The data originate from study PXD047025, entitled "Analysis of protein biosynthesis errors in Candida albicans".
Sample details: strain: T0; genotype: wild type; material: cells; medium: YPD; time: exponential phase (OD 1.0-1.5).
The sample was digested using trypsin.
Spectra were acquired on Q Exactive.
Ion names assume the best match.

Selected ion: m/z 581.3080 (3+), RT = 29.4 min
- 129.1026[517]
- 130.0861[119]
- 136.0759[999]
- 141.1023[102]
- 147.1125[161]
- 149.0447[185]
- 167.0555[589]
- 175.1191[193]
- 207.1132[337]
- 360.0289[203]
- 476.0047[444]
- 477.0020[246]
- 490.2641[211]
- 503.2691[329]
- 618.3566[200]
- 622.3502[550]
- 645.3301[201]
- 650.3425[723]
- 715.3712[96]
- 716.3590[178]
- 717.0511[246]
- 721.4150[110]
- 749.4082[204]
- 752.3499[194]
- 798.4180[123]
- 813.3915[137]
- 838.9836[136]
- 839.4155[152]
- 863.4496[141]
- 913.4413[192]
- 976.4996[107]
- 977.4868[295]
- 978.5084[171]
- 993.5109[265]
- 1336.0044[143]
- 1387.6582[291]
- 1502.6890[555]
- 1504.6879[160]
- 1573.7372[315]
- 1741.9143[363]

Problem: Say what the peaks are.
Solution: 147.1125 (y1 +K), 490.2641 (y5), 618.3566 (y6 +K), 993.5109 (y10), 503.2691 (b4), 650.3425 (b5 +F), 749.4082 (b6 +V), 863.4496 (b8 +GG), 977.4868 (b9 +N), 798.4180 (b15^2), 129.1026 (y1-H2O), 130.0861 (y1-NH3), 976.4996 (y10-NH3), 721.4150 (a6), 1741.9143 (parent)

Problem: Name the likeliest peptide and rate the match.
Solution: ARQFFVGGNFKANGTK
Probability correct: 99%